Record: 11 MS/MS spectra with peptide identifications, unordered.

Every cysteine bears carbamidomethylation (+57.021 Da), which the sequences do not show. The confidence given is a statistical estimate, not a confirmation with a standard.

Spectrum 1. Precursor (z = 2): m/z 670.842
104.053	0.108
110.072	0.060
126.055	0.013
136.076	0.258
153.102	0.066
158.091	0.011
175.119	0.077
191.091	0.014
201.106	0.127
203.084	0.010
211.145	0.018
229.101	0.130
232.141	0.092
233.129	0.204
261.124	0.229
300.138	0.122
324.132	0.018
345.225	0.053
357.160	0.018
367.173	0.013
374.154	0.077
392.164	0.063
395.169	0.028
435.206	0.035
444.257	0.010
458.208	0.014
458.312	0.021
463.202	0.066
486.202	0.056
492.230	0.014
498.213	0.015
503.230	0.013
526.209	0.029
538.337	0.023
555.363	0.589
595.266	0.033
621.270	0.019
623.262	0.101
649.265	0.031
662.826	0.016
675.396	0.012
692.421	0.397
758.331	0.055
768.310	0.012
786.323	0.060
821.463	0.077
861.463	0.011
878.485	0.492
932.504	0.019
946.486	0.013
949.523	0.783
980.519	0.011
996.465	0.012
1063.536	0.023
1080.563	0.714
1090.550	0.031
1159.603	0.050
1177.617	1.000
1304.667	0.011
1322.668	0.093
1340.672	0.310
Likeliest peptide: YPMAGEHPLLGR
Probability: 99%
Other candidates: nothing close
Theoretical neutral mass: 1339.6707 Da
Explained intensity: 94%
Backbone bonds with an ion: 11 of 11
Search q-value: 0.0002
Source protein: Pentachlorophenol 4-monooxygenase (pcpB4, A0ABY3YST9)
Precursor neutral mass: 1339.669 Da
Order not shown by the fragments: none
Annotation: 104.053 is immonium M; 110.072 is immonium H; 136.076 is immonium Y; 158.091 is y_1-NH3; 175.119 is y_1; 201.106 is internal PM-CO; 203.084 is internal MA; 211.145 is internal PL; 229.101 is internal PM; 232.141 is y_2; 233.129 is a_2; 261.124 is b_2; 300.138 is internal PMA; 324.132 is internal GEH; 345.225 is y_3; 357.160 is internal PMAG; 374.154 is b_3-H2O; 392.164 is b_3; 395.169 is internal AGEH; 435.206 is a_4; 458.312 is y_4; 463.202 is b_4; 486.202 is internal PMAGE; 538.337 is y_5-NH3; 555.363 is y_5; 621.270 is a_6; 623.262 is internal PMAGEH; 649.265 is b_6; 675.396 is y_6-NH3; 692.421 is y_6; 758.331 is a_7; 768.310 is b_7-H2O; 786.323 is b_7; 821.463 is y_7; 861.463 is y_8-NH3; 878.485 is y_8; 932.504 is y_9-NH3; 949.523 is y_9; 996.465 is b_9; 1063.536 is y_10-NH3; 1080.563 is y_10; 1159.603 is y_11-H2O; 1177.617 is y_11; 1340.672 is precursor

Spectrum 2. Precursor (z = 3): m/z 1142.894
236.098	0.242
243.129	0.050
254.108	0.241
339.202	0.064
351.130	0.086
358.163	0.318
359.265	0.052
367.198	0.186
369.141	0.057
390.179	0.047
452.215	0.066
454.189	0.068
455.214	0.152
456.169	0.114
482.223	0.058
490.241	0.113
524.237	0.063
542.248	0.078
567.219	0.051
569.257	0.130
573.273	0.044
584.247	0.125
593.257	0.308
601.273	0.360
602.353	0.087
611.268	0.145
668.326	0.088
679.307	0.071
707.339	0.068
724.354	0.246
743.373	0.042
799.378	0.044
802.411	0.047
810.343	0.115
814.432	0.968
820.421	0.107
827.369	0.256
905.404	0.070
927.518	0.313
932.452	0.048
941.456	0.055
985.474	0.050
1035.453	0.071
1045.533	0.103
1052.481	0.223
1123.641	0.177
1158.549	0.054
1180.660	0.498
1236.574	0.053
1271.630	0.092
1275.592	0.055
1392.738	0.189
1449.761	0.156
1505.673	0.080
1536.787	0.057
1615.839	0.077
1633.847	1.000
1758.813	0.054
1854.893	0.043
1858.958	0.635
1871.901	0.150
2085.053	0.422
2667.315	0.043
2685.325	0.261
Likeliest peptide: [+42.0106]-SIDPSSIPNFGGQPEPQPSGPDGPVLPDQDLVK
Probability: 99%
Other candidates: nothing close
Theoretical neutral mass: 3425.6627 Da
Explained intensity: 64%
Backbone bonds with an ion: 16 of 32
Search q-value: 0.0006
Source protein: YbjN domain-containing protein (SRIMR7_20745, A0ABY3Z388)
Precursor neutral mass: 3425.660 Da
Order not shown by the fragments: S1-D3, S6-I7, P8-Q13, P14-E15, P16-Q17, P21-D22, P24-V25, P27-D28, Q29-D30, L31-K33
Annotation: 358.163 is b_3; 359.265 is y_3; 390.179 is internal FGGQ; 452.215 is internal QPEP; 455.214 is b_4; 524.237 is b_5-H2O; 542.248 is b_5; 569.257 is internal PDQDL; 601.273 is internal PNFGGQ; 602.353 is y_5; 611.268 is b_6-H2O; 668.326 is internal PDQDLV; 724.354 is b_7-H2O; 814.432 is y_7; 927.518 is y_8; 1123.641 is y_10; 1180.660 is y_11; 1392.738 is y_13; 1449.761 is y_14; 1536.787 is y_15; 1615.839 is y_16-H2O; 1633.847 is y_16; 1858.958 is y_18; 2085.053 is y_20; 2667.315 is y_26-H2O; 2685.325 is y_26

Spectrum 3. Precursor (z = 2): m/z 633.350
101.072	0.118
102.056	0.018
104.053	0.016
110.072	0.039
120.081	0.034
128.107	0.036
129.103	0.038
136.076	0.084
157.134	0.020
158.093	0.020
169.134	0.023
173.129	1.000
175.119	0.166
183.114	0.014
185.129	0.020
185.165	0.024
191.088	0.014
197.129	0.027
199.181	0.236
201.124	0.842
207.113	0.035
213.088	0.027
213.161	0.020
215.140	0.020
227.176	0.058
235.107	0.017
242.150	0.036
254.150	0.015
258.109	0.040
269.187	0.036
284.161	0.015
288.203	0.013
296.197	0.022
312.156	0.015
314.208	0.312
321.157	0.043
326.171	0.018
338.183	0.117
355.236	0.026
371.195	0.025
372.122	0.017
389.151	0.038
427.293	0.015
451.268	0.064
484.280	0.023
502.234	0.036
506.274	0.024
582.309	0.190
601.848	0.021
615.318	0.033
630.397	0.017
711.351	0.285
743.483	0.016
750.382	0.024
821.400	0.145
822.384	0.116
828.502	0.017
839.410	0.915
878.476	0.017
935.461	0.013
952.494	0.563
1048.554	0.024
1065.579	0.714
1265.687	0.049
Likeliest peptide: TVLIQEMIYR
Probability: 99%
Other candidates: nothing close
Theoretical neutral mass: 1264.6849 Da
Explained intensity: 90%
Backbone bonds with an ion: 8 of 9
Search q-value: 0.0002
Source protein: ATP synthase subunit beta (atpD, A0ABY3YZ45)
Precursor neutral mass: 1264.685 Da
Order not shown by the fragments: T1-V2
Annotation: 101.072 is immonium Q; 102.056 is immonium E; 104.053 is immonium M; 136.076 is immonium Y; 158.093 is y_1-NH3; 173.129 is a_2; 175.119 is y_1; 183.114 is b_2-H2O; 185.165 is internal VL-CO; 199.181 is internal LI-CO; 201.124 is b_2; 213.161 is internal VL; 227.176 is internal LI; 242.150 is internal IQ; 258.109 is internal QE; 296.197 is b_3-H2O; 314.208 is b_3; 321.157 is y_2-NH3; 338.183 is y_2; 355.236 is internal LIQ; 371.195 is internal IQE; 389.151 is internal QEM; 427.293 is b_4; 451.268 is y_3; 484.280 is internal LIQE; 502.234 is internal IQEM; 582.309 is y_4; 711.351 is y_5; 821.400 is y_6-H2O; 822.384 is y_6-NH3; 839.410 is y_6; 935.461 is y_7-NH3; 952.494 is y_7; 1048.554 is y_8-NH3; 1065.579 is y_8

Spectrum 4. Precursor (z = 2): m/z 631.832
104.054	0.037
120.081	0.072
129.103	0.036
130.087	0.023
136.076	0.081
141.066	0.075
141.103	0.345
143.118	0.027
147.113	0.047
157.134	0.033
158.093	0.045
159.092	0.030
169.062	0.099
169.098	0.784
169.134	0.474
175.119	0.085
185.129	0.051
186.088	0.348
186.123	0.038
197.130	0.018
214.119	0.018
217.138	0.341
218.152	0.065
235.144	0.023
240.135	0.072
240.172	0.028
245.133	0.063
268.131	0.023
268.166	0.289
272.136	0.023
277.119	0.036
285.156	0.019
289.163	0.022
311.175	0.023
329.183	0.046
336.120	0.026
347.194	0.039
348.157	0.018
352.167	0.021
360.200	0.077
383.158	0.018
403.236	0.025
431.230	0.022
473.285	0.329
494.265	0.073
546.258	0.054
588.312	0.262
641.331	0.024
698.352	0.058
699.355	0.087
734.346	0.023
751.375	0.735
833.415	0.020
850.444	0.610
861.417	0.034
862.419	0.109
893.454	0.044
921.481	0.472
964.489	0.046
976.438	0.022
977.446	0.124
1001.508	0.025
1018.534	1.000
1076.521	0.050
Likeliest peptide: LMPAVYDLANR
Probability: 99%
Other candidates: nothing close
Theoretical neutral mass: 1261.6489 Da
Explained intensity: 75%
Backbone bonds with an ion: 9 of 10
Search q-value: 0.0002
Source protein: Glucose-6-phosphate 1-dehydrogenase (zwf, A0ABY3ZA83)
Precursor neutral mass: 1261.649 Da
Order not shown by the fragments: L1-M2
Annotation: 104.054 is immonium M; 136.076 is immonium Y; 141.103 is internal PA-CO; 157.134 is internal LA-CO; 158.093 is y_1-NH3; 169.098 is internal PA; 175.119 is y_1; 185.129 is internal LA; 186.088 is internal AN; 217.138 is a_2; 245.133 is b_2; 268.166 is internal PAV; 272.136 is y_2-NH3; 289.163 is y_2; 360.200 is y_3; 431.230 is internal PAVY; 473.285 is y_4; 546.258 is internal PAVYD; 588.312 is y_5; 734.346 is y_6-NH3; 751.375 is y_6; 833.415 is y_7-NH3; 850.444 is y_7; 921.481 is y_8; 1001.508 is y_9-NH3; 1018.534 is y_9

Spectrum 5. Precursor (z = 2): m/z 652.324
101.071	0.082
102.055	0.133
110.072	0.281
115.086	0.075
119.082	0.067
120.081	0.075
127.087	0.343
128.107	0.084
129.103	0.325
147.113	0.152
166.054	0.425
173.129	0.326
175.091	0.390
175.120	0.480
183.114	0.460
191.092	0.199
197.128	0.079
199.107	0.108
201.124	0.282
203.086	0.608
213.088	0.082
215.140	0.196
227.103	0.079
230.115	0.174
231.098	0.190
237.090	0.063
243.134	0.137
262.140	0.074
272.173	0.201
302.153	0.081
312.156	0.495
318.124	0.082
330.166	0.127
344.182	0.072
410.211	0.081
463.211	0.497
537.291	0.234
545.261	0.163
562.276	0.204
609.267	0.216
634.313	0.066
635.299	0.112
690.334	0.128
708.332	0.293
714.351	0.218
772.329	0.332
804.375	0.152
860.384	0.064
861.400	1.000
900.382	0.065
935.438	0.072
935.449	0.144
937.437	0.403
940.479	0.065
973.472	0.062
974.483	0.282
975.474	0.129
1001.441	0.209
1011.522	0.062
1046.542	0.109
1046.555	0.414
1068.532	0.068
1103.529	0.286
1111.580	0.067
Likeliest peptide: VTELGNQVGACR
Probability: 99%
Other candidates: nothing close
Theoretical neutral mass: 1302.6350 Da
Explained intensity: 38%
Backbone bonds with an ion: 8 of 11
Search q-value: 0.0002
Source protein: PP2C-family Ser/Thr phosphatase (pstP1, A0ABY3Z268)
Precursor neutral mass: 1302.633 Da
Order not shown by the fragments: V1-T2, G9-C11
Annotation: 101.071 is immonium Q; 102.055 is immonium E; 173.129 is a_2; 175.120 is y_1; 183.114 is b_2-H2O; 201.124 is b_2; 312.156 is b_3-H2O; 318.124 is y_2-NH3; 330.166 is b_3; 344.182 is internal TEL; 463.211 is y_4; 562.276 is y_5; 690.334 is y_6; 804.375 is y_7; 861.400 is y_8; 974.483 is y_9; 1103.529 is y_10

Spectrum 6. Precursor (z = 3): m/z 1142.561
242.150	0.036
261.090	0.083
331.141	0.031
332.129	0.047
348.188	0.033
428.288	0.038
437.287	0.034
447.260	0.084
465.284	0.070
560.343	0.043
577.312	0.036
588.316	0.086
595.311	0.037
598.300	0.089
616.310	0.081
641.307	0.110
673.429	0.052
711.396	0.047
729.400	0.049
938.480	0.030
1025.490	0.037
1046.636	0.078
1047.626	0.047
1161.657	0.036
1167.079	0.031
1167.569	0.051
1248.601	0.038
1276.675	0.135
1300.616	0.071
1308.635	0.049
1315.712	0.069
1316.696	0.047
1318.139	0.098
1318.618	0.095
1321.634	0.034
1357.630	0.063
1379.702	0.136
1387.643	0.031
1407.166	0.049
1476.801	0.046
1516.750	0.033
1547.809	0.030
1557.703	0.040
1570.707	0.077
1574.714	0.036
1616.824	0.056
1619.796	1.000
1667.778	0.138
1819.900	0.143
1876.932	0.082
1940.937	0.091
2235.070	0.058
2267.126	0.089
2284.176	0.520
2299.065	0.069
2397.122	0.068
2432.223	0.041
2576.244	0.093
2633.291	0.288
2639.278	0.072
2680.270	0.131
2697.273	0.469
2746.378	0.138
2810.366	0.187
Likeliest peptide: LATSGWIGGSVVNAGDGTHEHPTQALLDAFTM[+15.9949]R
Probability: 90%
Other candidates: nothing close
Theoretical neutral mass: 3424.6470 Da
Explained intensity: 36%
Backbone bonds with an ion: 8 of 32
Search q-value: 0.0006
Source protein: Aspartate carbamoyltransferase (pyrB, A0ABY3ZA94)
Precursor neutral mass: 3424.661 Da
Order not shown by the fragments: L1-W6, G8-S10, V12-D16, G17-E20, P22-D28, A29-R33
Annotation: 331.141 is internal SGW; 577.312 is y_5-CH4SO; 588.316 is a_6; 598.300 is b_6-H2O; 616.310 is b_6; 641.307 is y_5; 729.400 is b_7; 1248.601 is y_23++; 1379.702 is y_12; 1516.750 is y_13; 1819.900 is y_16-CH4SO; 1876.932 is y_17-CH4SO; 1940.937 is y_17; 2397.122 is y_22; 2576.244 is y_25-CH4SO; 2633.291 is y_26-CH4SO; 2680.270 is y_26-NH3; 2697.273 is y_26; 2810.366 is y_27

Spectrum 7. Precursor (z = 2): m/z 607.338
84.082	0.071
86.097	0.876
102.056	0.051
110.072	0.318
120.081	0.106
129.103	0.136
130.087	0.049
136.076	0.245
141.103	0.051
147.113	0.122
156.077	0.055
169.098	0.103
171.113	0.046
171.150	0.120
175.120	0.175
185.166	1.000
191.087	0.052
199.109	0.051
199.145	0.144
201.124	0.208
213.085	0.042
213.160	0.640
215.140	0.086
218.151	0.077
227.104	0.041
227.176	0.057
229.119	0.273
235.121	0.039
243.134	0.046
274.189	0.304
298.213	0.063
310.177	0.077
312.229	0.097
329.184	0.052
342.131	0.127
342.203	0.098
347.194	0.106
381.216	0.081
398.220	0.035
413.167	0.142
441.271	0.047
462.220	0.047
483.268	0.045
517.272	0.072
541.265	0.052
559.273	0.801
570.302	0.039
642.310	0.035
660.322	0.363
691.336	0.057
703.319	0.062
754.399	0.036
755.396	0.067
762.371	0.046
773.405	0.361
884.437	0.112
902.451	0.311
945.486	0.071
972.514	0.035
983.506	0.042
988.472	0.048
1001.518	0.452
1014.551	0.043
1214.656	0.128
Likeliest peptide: LVVELTPDEAK
Probability: 99%
Other candidates: nothing close
Theoretical neutral mass: 1212.6602 Da
Explained intensity: 74%
Backbone bonds with an ion: 9 of 10
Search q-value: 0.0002
Source protein: DUF3117 domain-containing protein (SRIMR7_13805, A0ABY3Z0X9)
Precursor neutral mass: 1212.661 Da
Order not shown by the fragments: L1-V2
Annotation: 84.082 is immonium K-NH3; 86.097 is immonium L/I; 102.056 is immonium E; 129.103 is y_1-H2O; 130.087 is y_1-NH3; 147.113 is y_1; 171.113 is internal TP-CO; 171.150 is internal VV-CO; 185.166 is a_2; 199.109 is internal TP; 199.145 is internal VV; 201.124 is y_2-NH3; 213.160 is b_2; 215.140 is internal LT; 218.151 is y_2; 229.119 is internal VE; 243.134 is internal EL; 312.229 is b_3; 329.184 is y_3-H2O; 342.131 is internal PDE; 342.203 is internal VEL; 347.194 is y_3; 413.167 is internal PDEA; 441.271 is b_4; 462.220 is y_4; 541.265 is y_5-H2O; 559.273 is y_5; 642.310 is y_6-H2O; 660.322 is y_6; 755.396 is y_7-H2O; 773.405 is y_7; 884.437 is y_8-H2O; 902.451 is y_8; 983.506 is y_9-H2O; 1001.518 is y_9

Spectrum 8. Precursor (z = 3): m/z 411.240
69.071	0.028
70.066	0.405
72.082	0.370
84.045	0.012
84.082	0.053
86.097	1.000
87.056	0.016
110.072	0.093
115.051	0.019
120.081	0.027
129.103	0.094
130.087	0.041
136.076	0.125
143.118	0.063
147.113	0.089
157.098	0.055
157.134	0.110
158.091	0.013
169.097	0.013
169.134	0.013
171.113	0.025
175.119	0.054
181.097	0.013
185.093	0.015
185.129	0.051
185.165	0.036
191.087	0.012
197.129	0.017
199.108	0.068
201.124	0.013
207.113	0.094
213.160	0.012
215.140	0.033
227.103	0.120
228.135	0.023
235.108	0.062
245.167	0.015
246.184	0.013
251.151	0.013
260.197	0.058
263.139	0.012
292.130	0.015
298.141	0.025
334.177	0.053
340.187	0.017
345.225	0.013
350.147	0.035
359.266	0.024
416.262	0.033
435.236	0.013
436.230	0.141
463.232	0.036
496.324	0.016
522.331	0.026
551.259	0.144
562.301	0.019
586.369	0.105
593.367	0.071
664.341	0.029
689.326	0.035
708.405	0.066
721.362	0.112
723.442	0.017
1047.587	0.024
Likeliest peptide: IAPEIPDHIVK
Probability: 99%
Other candidates: nothing close
Theoretical neutral mass: 1230.6972 Da
Explained intensity: 65%
Backbone bonds with an ion: 6 of 10
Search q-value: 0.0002
Source protein: Indole-3-glycerol phosphate synthase (trpC2, A0ABY3Z8V8)
Precursor neutral mass: 1230.698 Da
Order not shown by the fragments: I1-A2, P3-I5, P6-D7
Annotation: 70.066 is immonium P; 72.082 is immonium V; 84.045 is immonium E-H2O; 84.082 is immonium K-NH3; 86.097 is immonium L/I; 110.072 is immonium H; 129.103 is y_1-H2O; 130.087 is y_1-NH3; 147.113 is y_1; 157.134 is a_2; 169.097 is internal AP; 185.129 is b_2; 185.165 is internal IV-CO; 199.108 is internal PE-CO; 213.160 is internal IV; 227.103 is internal PE; 246.184 is y_2; 251.151 is internal HI; 298.141 is internal APE; 340.187 is internal PEI; 350.147 is internal PDH; 359.266 is y_3; 463.232 is internal IPDH; 496.324 is y_4; 562.301 is internal PDHIV; 689.326 is internal PEIPDH; 708.405 is y_6; 1047.587 is y_9

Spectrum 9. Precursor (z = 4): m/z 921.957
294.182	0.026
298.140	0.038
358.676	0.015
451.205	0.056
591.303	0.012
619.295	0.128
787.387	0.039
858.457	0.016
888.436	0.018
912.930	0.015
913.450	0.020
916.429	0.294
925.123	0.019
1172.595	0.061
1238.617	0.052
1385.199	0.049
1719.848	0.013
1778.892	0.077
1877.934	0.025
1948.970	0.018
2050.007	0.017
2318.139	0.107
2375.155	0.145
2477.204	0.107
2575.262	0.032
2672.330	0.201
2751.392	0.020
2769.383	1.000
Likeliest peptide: HGAGGAPAPAEPPVTGPGNTAVATYRDPASGEETNLVR
Probability: 90%
Other candidates: nothing close
Theoretical neutral mass: 3683.7928 Da
Explained intensity: 93%
Backbone bonds with an ion: 15 of 37
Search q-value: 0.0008
Source protein: Nucleic acid/nucleotide deaminase of polymorphic system toxin (SRIMR7_10590, A0ABY3YZ05)
Precursor neutral mass: 3683.799 Da
Order not shown by the fragments: H1-A6, P7-A8, P17-N19, A23-D27, P28-R38
Annotation: 294.182 is internal PPV; 298.140 is internal PAE; 358.676 is b_9++; 451.205 is b_6; 591.303 is a_8; 619.295 is b_8; 787.387 is b_10; 888.436 is a_11; 916.429 is b_11; 1172.595 is y_11; 1238.617 is y_24++; 1385.199 is y_27++; 1778.892 is y_16; 1877.934 is y_17; 1948.970 is y_18; 2050.007 is y_19; 2318.139 is y_22; 2375.155 is y_23; 2575.262 is y_25; 2672.330 is y_26; 2751.392 is y_27-H2O; 2769.383 is y_27

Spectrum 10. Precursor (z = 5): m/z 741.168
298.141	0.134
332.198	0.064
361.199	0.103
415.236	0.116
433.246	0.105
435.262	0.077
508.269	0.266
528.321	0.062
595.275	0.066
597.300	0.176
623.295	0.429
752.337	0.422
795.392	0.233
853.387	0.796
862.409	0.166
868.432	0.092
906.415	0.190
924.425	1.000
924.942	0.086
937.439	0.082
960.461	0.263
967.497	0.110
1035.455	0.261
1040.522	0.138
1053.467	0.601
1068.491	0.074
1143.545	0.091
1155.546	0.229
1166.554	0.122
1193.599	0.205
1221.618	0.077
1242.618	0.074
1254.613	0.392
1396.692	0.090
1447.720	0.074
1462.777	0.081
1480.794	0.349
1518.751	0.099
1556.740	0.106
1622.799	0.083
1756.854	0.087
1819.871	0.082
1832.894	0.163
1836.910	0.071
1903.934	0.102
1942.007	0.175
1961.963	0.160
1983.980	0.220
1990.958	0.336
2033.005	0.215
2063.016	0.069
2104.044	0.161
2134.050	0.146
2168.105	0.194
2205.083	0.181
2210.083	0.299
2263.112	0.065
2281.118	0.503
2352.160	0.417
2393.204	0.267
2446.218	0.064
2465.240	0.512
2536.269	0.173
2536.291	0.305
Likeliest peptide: IAFTISWQPSHSRPPHVPEPEAALEATEDFWR
Probability: 90%
Other candidates: nothing close
Theoretical neutral mass: 3700.8063 Da
Explained intensity: 44%
Backbone bonds with an ion: 13 of 31
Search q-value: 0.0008
Source protein: Trehalase (SRIMR7_32315, A0ABY3Z963)
Precursor neutral mass: 3700.804 Da
Order not shown by the fragments: I1-F3, I5-V17, P18-E19, P20-A22, W31-R32
Annotation: 298.141 is internal PEA; 332.198 is b_3; 361.199 is y_2; 415.236 is b_4-H2O; 433.246 is b_4; 508.269 is y_3; 528.321 is b_5-H2O; 595.275 is internal PEPEAA; 623.295 is y_4; 752.337 is y_5; 853.387 is y_6; 906.415 is y_7-H2O; 924.425 is y_7; 1035.455 is y_8-H2O; 1053.467 is y_8; 1166.554 is y_9; 1942.007 is b_17; 2168.105 is b_19; 2465.240 is b_22; 2536.269 is b_23

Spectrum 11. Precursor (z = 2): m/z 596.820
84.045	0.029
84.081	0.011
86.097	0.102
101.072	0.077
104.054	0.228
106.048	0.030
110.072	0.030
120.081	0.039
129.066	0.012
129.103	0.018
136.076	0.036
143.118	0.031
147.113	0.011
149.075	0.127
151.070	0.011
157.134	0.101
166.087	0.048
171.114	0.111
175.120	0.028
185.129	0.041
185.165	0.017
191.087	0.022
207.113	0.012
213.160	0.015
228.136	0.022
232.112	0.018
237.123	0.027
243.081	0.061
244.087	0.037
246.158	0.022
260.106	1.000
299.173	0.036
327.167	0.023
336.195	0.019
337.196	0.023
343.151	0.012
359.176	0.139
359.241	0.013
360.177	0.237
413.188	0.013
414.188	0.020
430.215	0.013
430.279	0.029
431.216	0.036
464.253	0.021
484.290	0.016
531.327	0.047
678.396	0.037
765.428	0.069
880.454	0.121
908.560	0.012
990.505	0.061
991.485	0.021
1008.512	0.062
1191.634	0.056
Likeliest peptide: ALQDSFTAIAR
Probability: 99%
Other candidates: nothing close
Theoretical neutral mass: 1191.6248 Da
Explained intensity: 26%
Backbone bonds with an ion: 9 of 10
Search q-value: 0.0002
Source protein: Enoyl-CoA hydratase echA8 (echA3, A0ABY3YXT7)
Precursor neutral mass: 1191.625 Da
Order not shown by the fragments: A1-L2
Annotation: 84.045 is immonium Q-NH3; 86.097 is immonium L/I; 101.072 is immonium Q; 120.081 is immonium F; 157.134 is a_2; 175.120 is y_1; 185.129 is b_2; 246.158 is y_2; 359.241 is y_3; 430.279 is y_4; 531.327 is y_5; 678.396 is y_6; 765.428 is y_7; 880.454 is y_8; 990.505 is y_9-H2O; 991.485 is y_9-NH3; 1008.512 is y_9

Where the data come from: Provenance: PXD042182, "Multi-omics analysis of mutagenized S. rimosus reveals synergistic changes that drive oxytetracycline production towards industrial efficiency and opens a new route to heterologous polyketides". Biological source: Streptomyces rimosus subsp. rimosus. For digestion, trypsin was used. Instrument | Q Exactive HF. Peaks come from MaxQuant's processed lists, in which most multiply charged fragments are given as 1+.